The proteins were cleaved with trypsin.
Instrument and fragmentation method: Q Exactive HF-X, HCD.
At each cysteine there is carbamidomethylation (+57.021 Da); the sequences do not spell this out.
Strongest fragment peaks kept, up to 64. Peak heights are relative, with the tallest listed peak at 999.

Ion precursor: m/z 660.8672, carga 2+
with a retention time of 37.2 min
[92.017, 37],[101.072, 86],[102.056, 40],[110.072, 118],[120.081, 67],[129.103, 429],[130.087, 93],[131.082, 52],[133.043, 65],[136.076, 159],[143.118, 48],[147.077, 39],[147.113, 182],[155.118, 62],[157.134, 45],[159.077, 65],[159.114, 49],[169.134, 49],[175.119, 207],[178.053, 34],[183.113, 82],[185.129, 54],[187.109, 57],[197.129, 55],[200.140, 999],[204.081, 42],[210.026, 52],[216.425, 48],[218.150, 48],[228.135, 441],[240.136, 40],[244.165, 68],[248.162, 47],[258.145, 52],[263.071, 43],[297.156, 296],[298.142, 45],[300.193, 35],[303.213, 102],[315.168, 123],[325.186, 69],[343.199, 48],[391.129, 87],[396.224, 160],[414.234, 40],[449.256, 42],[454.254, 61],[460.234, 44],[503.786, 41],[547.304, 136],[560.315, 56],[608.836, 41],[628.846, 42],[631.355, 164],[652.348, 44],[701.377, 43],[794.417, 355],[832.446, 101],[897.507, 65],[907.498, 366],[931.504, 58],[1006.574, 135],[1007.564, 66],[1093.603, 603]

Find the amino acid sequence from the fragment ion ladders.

With m/z 660.8672 and charge 2+, the precursor has a neutral mass of 1319.720 Da.

y ladder from the C-terminus, baseline water + proton = 19.018:
y1 175.119: +156.101 = R
y2 303.213: +128.094 = K
y4 560.315: +257.102 = perhaps A + W, or C(+57.02) + P, or E + Q (order unknown)
y5 631.355: +71.040 = A
y6 794.417: +163.062 = Y
y7 907.498: +113.081 = L/I
y8 1006.574: +99.076 = V
y9 1093.603: +87.029 = S
Step from the final y ion to the whole peptide (MH+): 227.12 = perhaps A + R, or L/I + N, or Q + V (order unknown)

b ions read from the N-terminal end; the starting point is a proton (1.007):
b2 228.135: +227.128 = perhaps A + R, or L/I + N, or Q + V (order unknown)
b3 315.168: +87.033 = S
b4 414.234: +99.066 = V

From these steps alone: [227.128 Da]SVLYA[257.102 Da]KR. I and L are not distinguished.

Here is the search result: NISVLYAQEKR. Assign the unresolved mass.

227.128: NI, 227.127 by calculation
257.102: QE, 257.101 by calculation
The peptide's calculated mass is 1319.720 Da.

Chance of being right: 0.99
Peak identities:
ion	m/z
Q immonium	101.07
E immonium	102.06
Y immonium	136.08
internal SV-CO	159.11
y_1+	175.12
internal SV	187.11
a_2+	200.14
b_2+	228.14
internal EK-H2O	240.14
internal EK	258.15
b_3-H2O+	297.16
b_3-NH3+	298.14
internal ISV	300.19
y_2+	303.21
b_3+	315.17
b_4-H2O+	396.22
b_4+	414.23
y_7++	454.25
y_8++	503.79
y_9++	547.30
y_4+	560.32
y_5+	631.36
precursor-NH3++	652.35
y_6+	794.42
y_7+	907.50
y_8+	1006.57
y_9+	1093.60